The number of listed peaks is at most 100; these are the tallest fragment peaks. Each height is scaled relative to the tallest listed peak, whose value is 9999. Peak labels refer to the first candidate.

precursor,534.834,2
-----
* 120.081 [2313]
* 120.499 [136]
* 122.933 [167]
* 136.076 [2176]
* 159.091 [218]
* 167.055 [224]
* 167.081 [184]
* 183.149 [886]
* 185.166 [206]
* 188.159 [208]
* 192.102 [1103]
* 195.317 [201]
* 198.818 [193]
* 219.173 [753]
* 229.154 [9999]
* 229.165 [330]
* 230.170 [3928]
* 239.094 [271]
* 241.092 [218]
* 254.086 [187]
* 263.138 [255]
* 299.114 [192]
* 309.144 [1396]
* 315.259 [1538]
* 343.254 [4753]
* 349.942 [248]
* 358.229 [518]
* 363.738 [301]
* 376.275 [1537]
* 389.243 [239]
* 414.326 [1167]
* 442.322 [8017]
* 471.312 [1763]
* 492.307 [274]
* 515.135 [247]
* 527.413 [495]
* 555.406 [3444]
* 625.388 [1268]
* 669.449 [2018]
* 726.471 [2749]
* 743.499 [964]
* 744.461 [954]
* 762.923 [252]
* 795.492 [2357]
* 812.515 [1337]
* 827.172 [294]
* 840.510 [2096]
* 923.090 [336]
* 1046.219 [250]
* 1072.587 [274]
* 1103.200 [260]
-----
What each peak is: y2 at 229.154, tag ion at 230.170, a1 at 315.259, b1 at 343.254, a2 at 414.326, b2 at 442.322, a3 at 527.413, b3 at 555.406, b4 at 669.449, b5 at 726.471, a6 at 812.515, b6 at 840.510
Top candidate: (tmt)-LVINGNPI
Match confidence: medium
Close rivals: (tmt)-LVLNGNPL [very low]

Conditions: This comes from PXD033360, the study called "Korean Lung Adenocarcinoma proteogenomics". This sample is of Homo sapiens origin. Experimental condition: material: lung tissue; clinical group: never-smoker lung adenocarcinoma without EGFR or ALK alteration; extract: tryptic peptides, high-pH reversed-phase fraction, global proteome; fraction: 12. The digestion used trypsin. Setup: Q Exactive, HCD.